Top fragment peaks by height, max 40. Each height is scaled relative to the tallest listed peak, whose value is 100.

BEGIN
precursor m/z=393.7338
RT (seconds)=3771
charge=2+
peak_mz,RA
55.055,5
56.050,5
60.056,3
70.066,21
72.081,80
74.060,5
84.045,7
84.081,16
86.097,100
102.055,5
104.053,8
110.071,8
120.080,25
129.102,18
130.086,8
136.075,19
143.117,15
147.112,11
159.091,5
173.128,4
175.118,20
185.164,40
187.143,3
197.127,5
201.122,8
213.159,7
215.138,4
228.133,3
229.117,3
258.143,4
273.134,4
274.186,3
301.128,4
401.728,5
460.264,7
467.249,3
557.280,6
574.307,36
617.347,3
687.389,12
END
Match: VLIC[Carbamidomethyl]GPK
Confidence in the match: more likely than not, 75%
Assignments: 147.112 (y1+); 574.307 (y5+); 687.389 (y6+); 213.159 (b2+); 129.102 (y1-H2O+); 130.086 (y1-NH3+); 557.280 (y5-NH3+); 185.164 (a2+); 70.066 (imm. P); 72.081 (imm. V); 84.081 (imm. K-NH3); 86.097 (imm. L/I)

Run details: organism=Sparus aurata. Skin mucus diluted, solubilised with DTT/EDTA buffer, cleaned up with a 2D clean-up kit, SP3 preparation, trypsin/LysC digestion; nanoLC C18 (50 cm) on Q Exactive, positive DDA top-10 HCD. Sample details: material: skin mucus; treatment: hypoxia. The protein sample was treated with trypsin for digestion. Spectrometer: Q Exactive.